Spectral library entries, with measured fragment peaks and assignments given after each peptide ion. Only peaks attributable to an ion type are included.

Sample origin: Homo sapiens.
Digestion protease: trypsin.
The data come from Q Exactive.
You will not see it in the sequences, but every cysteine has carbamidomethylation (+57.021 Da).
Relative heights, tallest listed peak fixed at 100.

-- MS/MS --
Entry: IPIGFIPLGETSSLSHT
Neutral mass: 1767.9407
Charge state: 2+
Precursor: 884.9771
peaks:
183.149 (2) a2;
211.144 (3) b2;
257.124 (1) y2;
268.165 (2) internal PIG;
318.182 (1) internal IGF;
381.250 (2) b4;
415.234 (9) internal PIGF;
500.323 (10) a5;
528.319 (14) b5;
613.406 (6) a6;
631.302 (2) y6;
641.403 (6) b6;
732.356 (3) y7;
918.418 (9) y9;
1110.547 (18) y11-H2O;
1128.554 (100) y11;
1241.636 (13) y12;
1445.741 (19) y14
Reliability: 0.99